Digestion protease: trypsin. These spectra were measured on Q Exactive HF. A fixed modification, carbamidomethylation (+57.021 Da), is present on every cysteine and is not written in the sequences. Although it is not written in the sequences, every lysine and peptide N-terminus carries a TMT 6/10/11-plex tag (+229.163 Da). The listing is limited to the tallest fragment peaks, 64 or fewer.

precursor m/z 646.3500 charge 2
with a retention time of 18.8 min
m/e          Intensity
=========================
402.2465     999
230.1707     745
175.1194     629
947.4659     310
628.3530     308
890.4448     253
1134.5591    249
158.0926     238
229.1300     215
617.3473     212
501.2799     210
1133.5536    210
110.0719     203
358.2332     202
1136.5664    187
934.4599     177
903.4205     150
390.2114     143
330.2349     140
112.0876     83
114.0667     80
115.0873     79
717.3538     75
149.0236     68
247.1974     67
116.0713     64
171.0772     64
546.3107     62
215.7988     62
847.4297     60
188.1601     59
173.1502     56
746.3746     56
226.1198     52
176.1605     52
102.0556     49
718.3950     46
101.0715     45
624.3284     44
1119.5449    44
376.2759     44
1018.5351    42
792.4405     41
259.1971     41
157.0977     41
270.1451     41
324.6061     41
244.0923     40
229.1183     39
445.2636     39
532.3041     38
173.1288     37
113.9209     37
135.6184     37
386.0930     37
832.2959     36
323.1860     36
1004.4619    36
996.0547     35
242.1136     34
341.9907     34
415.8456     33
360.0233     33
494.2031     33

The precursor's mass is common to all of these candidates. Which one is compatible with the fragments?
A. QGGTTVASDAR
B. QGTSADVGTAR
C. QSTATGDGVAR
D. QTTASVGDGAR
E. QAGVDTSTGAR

C

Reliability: 90%
Peak assignments: 101.07 -> immonium Q, 112.09 -> immonium R-NH3, 157.10 -> internal-GV, 158.09 -> y1-NH3, 175.12 -> y1, 229.13 -> y2-NH3, 230.17 -> whole tag, 330.23 -> a1, 358.23 -> b1, 402.25 -> y4, 445.26 -> b2, 546.31 -> b3, 617.35 -> b4, 718.40 -> b5, 746.37 -> y8, 847.43 -> y9, 890.44 -> b7, 934.46 -> y10, 947.47 -> b8